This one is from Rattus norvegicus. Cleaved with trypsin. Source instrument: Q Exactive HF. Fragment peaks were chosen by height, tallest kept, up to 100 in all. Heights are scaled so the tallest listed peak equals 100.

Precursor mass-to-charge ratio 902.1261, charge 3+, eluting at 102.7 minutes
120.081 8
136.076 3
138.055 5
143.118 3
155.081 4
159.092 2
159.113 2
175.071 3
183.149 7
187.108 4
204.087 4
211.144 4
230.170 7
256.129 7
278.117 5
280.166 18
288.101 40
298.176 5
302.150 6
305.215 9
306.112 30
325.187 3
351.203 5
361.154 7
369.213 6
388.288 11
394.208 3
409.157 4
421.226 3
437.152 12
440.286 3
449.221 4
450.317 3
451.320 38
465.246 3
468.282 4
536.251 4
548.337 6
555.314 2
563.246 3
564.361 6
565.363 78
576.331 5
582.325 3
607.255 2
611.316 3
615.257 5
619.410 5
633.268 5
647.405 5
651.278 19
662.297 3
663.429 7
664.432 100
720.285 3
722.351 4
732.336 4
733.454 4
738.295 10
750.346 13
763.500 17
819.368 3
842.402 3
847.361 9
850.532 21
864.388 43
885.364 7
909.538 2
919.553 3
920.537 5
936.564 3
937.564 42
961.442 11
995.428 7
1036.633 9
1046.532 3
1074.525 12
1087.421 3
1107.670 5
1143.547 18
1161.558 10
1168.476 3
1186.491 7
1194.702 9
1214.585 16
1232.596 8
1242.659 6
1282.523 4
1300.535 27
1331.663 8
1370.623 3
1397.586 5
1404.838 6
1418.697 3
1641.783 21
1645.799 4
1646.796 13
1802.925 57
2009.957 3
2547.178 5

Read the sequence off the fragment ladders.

A neutral mass of 2703.356 Da follows from the precursor at m/z 902.1261 with charge 3+.

y series | from C-terminus | start H2O + H+ (19.018):
y1 451.320: +432.302 = K(+304.21)
y2 565.363: +114.043 = N
y3 664.432: +99.069 = V
y4 763.500: +99.068 = V
y5 850.532: +87.032 = S
y6 937.564: +87.032 = S
y7 1036.633: +99.069 = V
y8 1107.670: +71.037 = A
y9 1194.702: +87.032 = S
y11 1404.838: +210.136 = a gap (could be L/I + P, in either order)
Last y ion to whole peptide (MH+): 1299.53 = a stretch that the mass alone does not identify

Series: b; read from: N-terminus; start: a proton (1.007):
b2 175.071: +174.064 = a mass that would fit S + S
b3 306.112: +131.041 = M
b4 437.152: +131.040 = M
b(n) 738.295: +301.143 = a stretch that the mass alone does not identify
b(n) 885.364: +147.069 = F
b(n) 1087.421: +202.057 = a gap (could be D + S, in either order)
b(n) 1186.491: +99.070 = V
b(n) 1300.535: +114.044 = N
b(n) 1397.586: +97.051 = P

The complement of y 1194.702 lies 113.08 from b 1397.586: L/I

Partial sequence: (174.064 Da)MM(301.143 Da)F(202.057 Da)VNPLSAVSSVVNK[+304.2071]. L is written for L/I.

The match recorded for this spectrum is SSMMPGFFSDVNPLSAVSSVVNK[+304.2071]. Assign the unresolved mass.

174.064: SS, 174.064 by calculation
301.143: PGF, 301.143 by calculation
202.057: SD, 202.059 by calculation
Peptide mass: 2703.357 Da (calculated).

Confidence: confident, 99%
Assigned peaks: 664.432: y3; 565.363: y2; 937.564: y6; 288.101: b3-H2O; 451.320: y1; 306.112: b3; 1300.535: b12; 850.532: y5; 651.278: internal PGFFSD; 280.166: internal PLS-H2O; 763.500: y4; 437.152: b4; 738.295: b7; 1036.633: y7; 305.215: cleaved tag; 1194.702: y9; 120.081: imm. F; 1186.491: b11; 183.149: internal PL-CO; 885.364: b8; 548.337: y2-NH3; 302.150: internal PGF; 369.213: internal PLSA; 1404.838: y11; 298.176: internal PLS; 647.405: y3-NH3; 1107.670: y8; 1397.586: b13; 920.537: y6-NH3; 278.117: a3; 536.251: internal PGFFS; 409.157: a4; 1282.523: b12-H2O; 449.221: internal PGFF; 211.144: internal PL; 187.108: internal VS; 155.081: internal PG; 468.282: internal PLSAV; 919.553: y6-H2O; 720.285: b7-H2O; 325.187: internal NPL; 175.071: b2; 1168.476: b11-H2O; 1087.421: b10; 159.113: internal VS-CO; 555.314: internal PLSAVS